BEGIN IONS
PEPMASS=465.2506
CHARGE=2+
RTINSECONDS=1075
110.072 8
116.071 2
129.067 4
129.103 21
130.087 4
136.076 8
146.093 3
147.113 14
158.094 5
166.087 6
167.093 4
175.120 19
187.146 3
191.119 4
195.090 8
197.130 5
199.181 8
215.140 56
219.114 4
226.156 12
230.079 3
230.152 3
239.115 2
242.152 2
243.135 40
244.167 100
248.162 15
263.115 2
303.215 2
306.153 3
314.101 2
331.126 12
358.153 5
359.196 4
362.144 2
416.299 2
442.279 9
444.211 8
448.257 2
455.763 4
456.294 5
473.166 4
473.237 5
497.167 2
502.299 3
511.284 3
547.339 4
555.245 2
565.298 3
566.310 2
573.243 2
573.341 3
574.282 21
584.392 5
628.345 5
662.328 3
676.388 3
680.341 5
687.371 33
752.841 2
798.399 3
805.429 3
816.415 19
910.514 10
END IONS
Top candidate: IEITNDPK
Estimated confidence: high, 99%
Formula: C40H68N10O15
Theoretical neutral mass: 928.4866 Da
Error: +0.1 ppm
Explained intensity: 62%
Observed mass: 928.487 Da
Peak assignments: y1-H2O at 129.103; y1-NH3 at 130.087; y1 at 147.113; a2 at 215.140; y2-H2O at 226.156; int(ND) at 230.079; b2 at 243.135; y2 at 244.167; int(TND) at 331.126; y3 at 359.196; int(ITND) at 444.211; y4 at 473.237; y5 at 574.282; y6 at 687.371; y7-H2O at 798.399; y7 at 816.415

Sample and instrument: Enzymatic digestion was performed using trypsin. Peptides were fragmented with HCD.